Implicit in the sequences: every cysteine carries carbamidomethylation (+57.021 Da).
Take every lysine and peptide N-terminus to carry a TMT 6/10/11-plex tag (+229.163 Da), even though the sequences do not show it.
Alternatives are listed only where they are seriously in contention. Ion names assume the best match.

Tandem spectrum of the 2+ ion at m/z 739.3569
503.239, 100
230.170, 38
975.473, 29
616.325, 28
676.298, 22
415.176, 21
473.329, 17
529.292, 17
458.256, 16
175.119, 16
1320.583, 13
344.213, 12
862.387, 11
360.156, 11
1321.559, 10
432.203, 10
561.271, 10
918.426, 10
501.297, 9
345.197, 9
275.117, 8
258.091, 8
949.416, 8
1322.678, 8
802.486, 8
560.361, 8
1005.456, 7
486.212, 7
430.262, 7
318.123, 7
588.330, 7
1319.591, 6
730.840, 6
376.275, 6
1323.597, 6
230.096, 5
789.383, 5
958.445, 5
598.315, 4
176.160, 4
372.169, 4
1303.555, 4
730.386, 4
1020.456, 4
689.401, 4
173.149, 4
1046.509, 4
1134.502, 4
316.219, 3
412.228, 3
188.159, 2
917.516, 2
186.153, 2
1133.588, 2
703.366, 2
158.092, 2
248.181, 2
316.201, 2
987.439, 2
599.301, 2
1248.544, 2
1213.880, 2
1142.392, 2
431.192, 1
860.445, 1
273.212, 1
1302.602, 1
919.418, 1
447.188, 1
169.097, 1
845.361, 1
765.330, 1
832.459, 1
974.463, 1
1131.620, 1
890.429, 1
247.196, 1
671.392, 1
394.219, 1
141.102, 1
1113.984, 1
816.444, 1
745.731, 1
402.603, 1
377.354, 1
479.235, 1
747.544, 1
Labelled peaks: 175.12 (y1 +R); 432.20 (y3 +PC); 503.24 (y4 +A); 765.33 (y6 +FD); 862.39 (y7 +P); 949.42 (y8 +S); 1020.46 (y9 +A); 1134.50 (y10 +N); 344.21 (b1 +N); 458.26 (b2 +N); 529.29 (b3 +A); 616.33 (b4 +S); 860.45 (b6 +PF); 975.47 (b7 +D); 1046.51 (b8 +A); 158.09 (y1-NH3); 318.12 (y2-NH3); 415.18 (y3-NH3); 486.21 (y4-NH3); 845.36 (y7-NH3); 598.32 (b4-H2O); 599.30 (b4-NH3); 958.45 (b7-NH3); 316.22 (a1); 430.26 (a2); 501.30 (a3); 588.33 (a4); 730.84 (precursor-NH3^2+); 141.10 (int(AP-CO)); 169.10 (int(AP)); 230.10 (int(PC-CO)); 258.09 (int(PC)); 360.16 (int(PFD)); 431.19 (int(PFDA)); 447.19 (int(SPFD)); 230.17 (whole tag)
Candidate: NNASPFDAPCR
Conf.: 99%
Modifications: only the fixed ones | Monoisotopic mass: 1476.6983 Da | Explained intensity: 65% | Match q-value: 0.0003 | Protein match: Transmembrane 9 superfamily member 1 (TM9SF1, O15321) | Precursor neutral mass: 1476.699 Da | Order taken from the database: P9-C10

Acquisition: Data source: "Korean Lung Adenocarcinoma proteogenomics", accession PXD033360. The analysed material came from Homo sapiens. Conditions of this sample: material: lung tissue; clinical group: never-smoker lung adenocarcinoma without EGFR or ALK alteration; extract: tryptic peptides, high-pH reversed-phase fraction, global proteome; fraction: 5. The protein sample was treated with trypsin for digestion. Acquisition details: instrument Q Exactive, fragmentation HCD.